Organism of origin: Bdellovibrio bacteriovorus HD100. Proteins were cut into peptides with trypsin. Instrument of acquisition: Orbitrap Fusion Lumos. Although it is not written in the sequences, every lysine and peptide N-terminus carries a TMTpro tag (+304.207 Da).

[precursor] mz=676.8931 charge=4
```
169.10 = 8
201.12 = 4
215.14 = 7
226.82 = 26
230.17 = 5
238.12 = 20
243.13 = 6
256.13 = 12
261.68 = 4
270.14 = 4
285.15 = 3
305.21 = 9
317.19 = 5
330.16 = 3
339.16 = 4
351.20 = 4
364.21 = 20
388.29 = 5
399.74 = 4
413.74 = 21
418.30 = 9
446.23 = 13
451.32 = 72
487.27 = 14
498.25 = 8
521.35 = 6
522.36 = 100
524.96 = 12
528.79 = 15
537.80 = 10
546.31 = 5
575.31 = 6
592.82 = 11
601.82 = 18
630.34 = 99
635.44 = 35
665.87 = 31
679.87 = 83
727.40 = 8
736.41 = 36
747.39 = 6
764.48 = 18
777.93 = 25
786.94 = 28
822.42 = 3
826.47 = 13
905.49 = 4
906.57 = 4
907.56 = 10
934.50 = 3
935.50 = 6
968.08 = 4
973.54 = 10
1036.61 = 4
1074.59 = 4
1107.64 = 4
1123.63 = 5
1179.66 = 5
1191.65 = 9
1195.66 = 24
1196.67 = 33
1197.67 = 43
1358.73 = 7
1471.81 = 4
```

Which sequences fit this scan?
{"LGHDVFTQGVITPASLEIAK": "99%"}

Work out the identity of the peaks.
169.10 internal-PA
201.12 internal-SL
215.14 internal-IT
238.12 internal-PAS-18
243.13 internal-LE
256.13 internal-PAS
261.68 y2(2+)
270.14 internal-TPA
285.15 internal-QGV
305.21 whole tag
330.16 internal-SLE
364.21 b4(2+)
413.74 b5(2+)
418.30 b1
451.32 y1
487.27 b6(2+)
498.25 internal-PASLE
522.36 y2
528.79 b7-18(2+)
537.80 b7(2+)
592.82 b8-18(2+)
601.82 b8(2+)
630.34 b9(2+)
635.44 y3
679.87 b10(2+)
727.40 b4
736.41 b11(2+)
764.48 y4
777.93 b12-18(2+)
786.94 b12(2+)
826.47 b5
905.49 b15-18(2+)
973.54 b6
1074.59 b7
1358.73 b10
1471.81 b11